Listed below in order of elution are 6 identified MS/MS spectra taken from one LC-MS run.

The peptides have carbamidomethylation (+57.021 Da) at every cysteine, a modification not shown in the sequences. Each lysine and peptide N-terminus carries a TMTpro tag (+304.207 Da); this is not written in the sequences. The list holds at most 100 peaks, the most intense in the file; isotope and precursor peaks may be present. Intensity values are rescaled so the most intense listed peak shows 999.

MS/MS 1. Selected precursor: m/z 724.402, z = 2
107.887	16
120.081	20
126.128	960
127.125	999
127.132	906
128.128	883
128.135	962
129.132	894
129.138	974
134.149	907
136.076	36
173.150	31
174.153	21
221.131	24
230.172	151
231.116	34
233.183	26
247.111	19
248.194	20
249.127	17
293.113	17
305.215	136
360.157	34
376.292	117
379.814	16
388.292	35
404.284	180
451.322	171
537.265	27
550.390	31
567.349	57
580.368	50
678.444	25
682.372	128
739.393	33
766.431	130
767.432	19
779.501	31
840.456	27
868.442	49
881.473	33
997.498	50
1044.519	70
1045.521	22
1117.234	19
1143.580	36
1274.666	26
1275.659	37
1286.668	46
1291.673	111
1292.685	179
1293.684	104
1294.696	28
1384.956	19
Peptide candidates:
#1 VYDGEEK - 99%
Modified residues: only the fixed ones
Calculated mass: 1446.7852 Da
Explained intensity: 87%
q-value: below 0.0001
Organism: Mus musculus
Precursor neutral mass: 1446.789 Da
Order not shown by the fragments: none
Peak labels:
m/z 127.125: reporter
m/z 129.138: reporter
m/z 128.135: reporter
m/z 126.128: reporter
m/z 134.149: reporter
m/z 127.132: reporter
m/z 129.132: reporter
m/z 128.128: reporter
m/z 404.284: b1
m/z 451.322: y1
m/z 305.215: tag ion
m/z 766.431: y4
m/z 682.372: b3
m/z 376.292: a1
m/z 1044.519: y6
m/z 567.349: b2
m/z 580.368: y2
m/z 997.498: b6
m/z 868.442: b5
m/z 136.076: immonium Y
m/z 739.393: b4
m/z 1045.521: y6 13C
m/z 767.432: y4 13C

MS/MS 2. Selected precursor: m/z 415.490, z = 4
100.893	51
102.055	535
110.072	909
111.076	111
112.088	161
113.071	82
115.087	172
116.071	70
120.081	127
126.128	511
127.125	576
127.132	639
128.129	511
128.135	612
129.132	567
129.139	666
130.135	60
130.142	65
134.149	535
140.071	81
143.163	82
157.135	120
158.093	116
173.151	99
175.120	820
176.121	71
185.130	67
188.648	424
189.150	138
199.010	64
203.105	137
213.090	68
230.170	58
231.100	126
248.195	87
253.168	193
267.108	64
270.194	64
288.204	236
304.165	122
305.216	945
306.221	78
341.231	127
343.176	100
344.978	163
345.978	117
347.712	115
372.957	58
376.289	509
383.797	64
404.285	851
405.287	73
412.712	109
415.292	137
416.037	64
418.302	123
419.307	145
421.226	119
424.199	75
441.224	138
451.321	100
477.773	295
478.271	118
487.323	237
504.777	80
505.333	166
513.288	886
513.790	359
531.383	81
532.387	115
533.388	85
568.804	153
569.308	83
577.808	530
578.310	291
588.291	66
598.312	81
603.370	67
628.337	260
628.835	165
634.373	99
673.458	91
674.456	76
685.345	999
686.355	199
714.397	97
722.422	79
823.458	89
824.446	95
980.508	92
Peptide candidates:
#1 VTEALRPFHER - 99%
Modified residues: only the fixed ones
Calculated mass: 1657.9225 Da
Explained intensity: 81%
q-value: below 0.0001
Organism: Mus musculus
Precursor neutral mass: 1657.931 Da
Order not shown by the fragments: none
Peak labels:
m/z 685.345: y5
m/z 305.216: tag ion
m/z 110.072: immonium H
m/z 513.288: y8²⁺
m/z 404.285: b1
m/z 175.120: y1
m/z 129.139: reporter
m/z 127.132: reporter
m/z 128.135: reporter
m/z 127.125: reporter
m/z 129.132: reporter
m/z 102.055: immonium E
m/z 134.149: reporter
m/z 577.808: y9²⁺
m/z 126.128: reporter
m/z 128.129: reporter
m/z 376.289: a1
m/z 513.790: y8²⁺ 13C
m/z 477.773: y7²⁺
m/z 578.310: y9²⁺ 13C
m/z 628.337: y10²⁺
m/z 487.323: b2-H2O
m/z 686.355: y5 13C
m/z 505.333: b2
m/z 628.835: y10²⁺ 13C
m/z 112.088: immonium R-NH3
m/z 568.804: y9-H2O²⁺
m/z 441.224: y3
m/z 203.105: int TE-CO
m/z 341.231: int ALR
m/z 120.081: immonium F
m/z 231.100: int TE
m/z 304.165: y2
m/z 157.135: int AL-CO
m/z 421.226: y6²⁺
m/z 478.271: y7²⁺ 13C
m/z 158.093: y1-NH3
m/z 111.076: immonium H 13C
m/z 412.712: y6-NH3²⁺
m/z 343.176: y5²⁺
m/z 634.373: b3
m/z 569.308: y9-H2O²⁺ 13C
m/z 504.777: y8-NH3²⁺
m/z 306.221: tag ion 13C
m/z 424.199: y3-NH3
m/z 405.287: b1 13C
m/z 176.121: y1 13C
m/z 213.090: int TE-H2O
m/z 185.130: int AL
m/z 588.291: y4
m/z 130.142: reporter
m/z 267.108: int HE
m/z 270.194: int LR
m/z 130.135: reporter

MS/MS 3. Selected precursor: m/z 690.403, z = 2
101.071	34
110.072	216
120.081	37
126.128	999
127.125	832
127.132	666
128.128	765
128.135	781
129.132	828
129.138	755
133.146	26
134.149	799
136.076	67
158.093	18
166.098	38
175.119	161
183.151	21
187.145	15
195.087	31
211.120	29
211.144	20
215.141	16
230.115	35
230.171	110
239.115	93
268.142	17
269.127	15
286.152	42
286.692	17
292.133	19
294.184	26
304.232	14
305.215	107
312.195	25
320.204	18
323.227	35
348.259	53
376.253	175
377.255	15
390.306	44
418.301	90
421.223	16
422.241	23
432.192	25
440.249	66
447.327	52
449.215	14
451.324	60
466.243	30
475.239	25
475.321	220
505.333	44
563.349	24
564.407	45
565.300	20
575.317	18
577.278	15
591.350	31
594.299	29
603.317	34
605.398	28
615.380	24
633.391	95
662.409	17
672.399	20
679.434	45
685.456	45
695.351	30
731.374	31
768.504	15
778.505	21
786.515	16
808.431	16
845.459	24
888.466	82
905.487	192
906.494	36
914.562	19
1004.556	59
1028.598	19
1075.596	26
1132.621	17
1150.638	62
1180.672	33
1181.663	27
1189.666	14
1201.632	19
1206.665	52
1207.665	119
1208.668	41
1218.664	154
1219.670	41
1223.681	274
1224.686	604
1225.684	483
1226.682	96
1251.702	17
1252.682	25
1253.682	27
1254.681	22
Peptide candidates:
#1 AVPLTQYQR - 99%
Modified residues: only the fixed ones
Calculated mass: 1378.7893 Da
Explained intensity: 69%
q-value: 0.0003
Organism: Mus musculus
Precursor neutral mass: 1378.791 Da
Order not shown by the fragments: Y7-Q8
Peak labels:
m/z 126.128: reporter
m/z 127.125: reporter
m/z 129.132: reporter
m/z 134.149: reporter
m/z 128.135: reporter
m/z 128.128: reporter
m/z 129.138: reporter
m/z 127.132: reporter
m/z 475.321: b2
m/z 905.487: y7
m/z 376.253: b1
m/z 175.119: y1
m/z 305.215: tag ion
m/z 888.466: y7-NH3
m/z 136.076: immonium Y
m/z 440.249: int PLTQ
m/z 1004.556: y8
m/z 348.259: a1
m/z 447.327: a2
m/z 685.456: b4
m/z 286.152: y2-NH3
m/z 906.494: y7 13C
m/z 101.071: immonium Q
m/z 603.317: int PLTQY
m/z 731.374: int PLTQYQ
m/z 466.243: y3
m/z 695.351: y5
m/z 594.299: y4
m/z 133.146: reporter
m/z 294.184: int PLT-H2O
m/z 312.195: int PLT
m/z 914.562: b6
m/z 158.093: y1-NH3
m/z 808.431: y6
m/z 377.255: b1 13C
m/z 577.278: y4-NH3
m/z 449.215: y3-NH3

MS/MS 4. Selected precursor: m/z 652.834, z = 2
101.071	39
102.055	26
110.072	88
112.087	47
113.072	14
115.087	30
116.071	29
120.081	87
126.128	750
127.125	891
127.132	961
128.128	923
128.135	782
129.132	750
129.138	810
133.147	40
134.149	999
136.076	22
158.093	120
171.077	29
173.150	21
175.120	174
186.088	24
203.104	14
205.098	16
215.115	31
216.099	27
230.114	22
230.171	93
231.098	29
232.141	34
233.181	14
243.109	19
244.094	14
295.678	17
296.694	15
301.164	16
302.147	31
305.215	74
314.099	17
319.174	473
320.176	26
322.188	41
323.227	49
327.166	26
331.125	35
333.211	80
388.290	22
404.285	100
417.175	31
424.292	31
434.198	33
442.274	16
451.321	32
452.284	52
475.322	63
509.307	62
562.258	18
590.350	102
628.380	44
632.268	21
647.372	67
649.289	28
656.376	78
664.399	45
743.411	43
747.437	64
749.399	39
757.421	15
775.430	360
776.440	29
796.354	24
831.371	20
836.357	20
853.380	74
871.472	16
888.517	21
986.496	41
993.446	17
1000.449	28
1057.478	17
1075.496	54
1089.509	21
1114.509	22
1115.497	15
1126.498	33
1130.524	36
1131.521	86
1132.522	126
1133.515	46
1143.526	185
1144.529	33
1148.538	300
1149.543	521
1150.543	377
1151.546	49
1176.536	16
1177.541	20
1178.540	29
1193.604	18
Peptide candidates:
#1 FGFSQDSGR - 99%
Modified residues: only the fixed ones
Calculated mass: 1303.6482 Da
Explained intensity: 70%
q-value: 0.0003
Organism: Mus musculus
Precursor neutral mass: 1303.653 Da
Order not shown by the fragments: none
Peak labels:
m/z 134.149: reporter
m/z 127.132: reporter
m/z 128.128: reporter
m/z 127.125: reporter
m/z 129.138: reporter
m/z 128.135: reporter
m/z 129.132: reporter
m/z 126.128: reporter
m/z 319.174: y3
m/z 175.120: y1
m/z 158.093: y1-NH3
m/z 120.081: immonium F
m/z 656.376: b3
m/z 853.380: y8
m/z 305.215: tag ion
m/z 509.307: b2
m/z 452.284: b1
m/z 112.087: immonium R-NH3
m/z 628.380: a3
m/z 743.411: b4
m/z 986.496: b6
m/z 133.147: reporter
m/z 101.071: immonium Q
m/z 331.125: int SQD
m/z 232.141: y2
m/z 434.198: y4
m/z 417.175: y4-NH3
m/z 302.147: y3-NH3
m/z 215.115: y2-NH3
m/z 424.292: a1
m/z 649.289: y6
m/z 320.176: y3 13C
m/z 796.354: y7
m/z 632.268: y6-NH3
m/z 836.357: y8-NH3
m/z 562.258: y5
m/z 871.472: b5
m/z 301.164: y3-H2O

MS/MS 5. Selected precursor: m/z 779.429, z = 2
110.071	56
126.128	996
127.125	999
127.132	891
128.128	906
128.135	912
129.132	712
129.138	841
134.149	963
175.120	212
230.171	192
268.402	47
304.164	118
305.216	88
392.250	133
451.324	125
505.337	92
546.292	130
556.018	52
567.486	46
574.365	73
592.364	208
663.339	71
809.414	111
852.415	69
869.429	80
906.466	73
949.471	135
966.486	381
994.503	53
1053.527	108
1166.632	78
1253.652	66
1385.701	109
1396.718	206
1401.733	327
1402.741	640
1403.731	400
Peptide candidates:
#1 SLSPPPELEER - 99%
Modified residues: only the fixed ones
Calculated mass: 1556.8371 Da
Explained intensity: 77%
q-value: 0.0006
Organism: Mus musculus
Precursor neutral mass: 1556.843 Da
Order not shown by the fragments: P4-E7, L8-E9
Peak labels:
m/z 127.125: reporter
m/z 126.128: reporter
m/z 134.149: reporter
m/z 128.135: reporter
m/z 128.128: reporter
m/z 127.132: reporter
m/z 129.138: reporter
m/z 129.132: reporter
m/z 966.486: y8
m/z 175.120: y1
m/z 592.364: b3
m/z 949.471: y8-NH3
m/z 392.250: b1
m/z 546.292: y4
m/z 304.164: y2
m/z 1053.527: y9
m/z 505.337: b2
m/z 305.216: tag ion
m/z 663.339: int PPPELE
m/z 852.415: y7-NH3

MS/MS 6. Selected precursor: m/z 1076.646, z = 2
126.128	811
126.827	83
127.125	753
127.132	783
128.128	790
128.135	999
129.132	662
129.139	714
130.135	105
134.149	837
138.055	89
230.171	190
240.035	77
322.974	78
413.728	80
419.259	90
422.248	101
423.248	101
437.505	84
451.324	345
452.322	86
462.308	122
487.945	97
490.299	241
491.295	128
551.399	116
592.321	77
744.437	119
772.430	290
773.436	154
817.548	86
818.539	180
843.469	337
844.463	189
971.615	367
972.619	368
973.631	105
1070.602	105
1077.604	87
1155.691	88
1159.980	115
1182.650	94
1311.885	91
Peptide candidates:
#1 GGAPGQAPGALPGPGLVK - 90%
Modified residues: only the fixed ones
Calculated mass: 2151.2661 Da
Explained intensity: 78%
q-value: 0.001
Organism: Mus musculus
Precursor neutral mass: 2151.277 Da
Order not shown by the fragments: G1-G2, P4-Q6, P8-L11, P12-G13, P14-V17
Peak labels:
m/z 128.135: reporter
m/z 134.149: reporter
m/z 126.128: reporter
m/z 128.128: reporter
m/z 127.132: reporter
m/z 127.125: reporter
m/z 129.139: reporter
m/z 129.132: reporter
m/z 972.619: y7 13C
m/z 971.615: y7
m/z 451.324: y1
m/z 843.469: b7
m/z 772.430: b6
m/z 490.299: b3
m/z 773.436: b6 13C
m/z 744.437: a6
m/z 130.135: reporter
m/z 419.259: b2
m/z 817.548: y5

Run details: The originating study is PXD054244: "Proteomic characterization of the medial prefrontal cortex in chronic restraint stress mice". The sample comes from Mus musculus. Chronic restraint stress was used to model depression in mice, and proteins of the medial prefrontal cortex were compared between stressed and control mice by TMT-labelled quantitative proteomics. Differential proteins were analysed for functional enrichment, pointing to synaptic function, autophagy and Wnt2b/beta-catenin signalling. Recorded for this sample: material: medial prefrontal cortex. The sample was digested using trypsin. Instrument used: Orbitrap Fusion Lumos.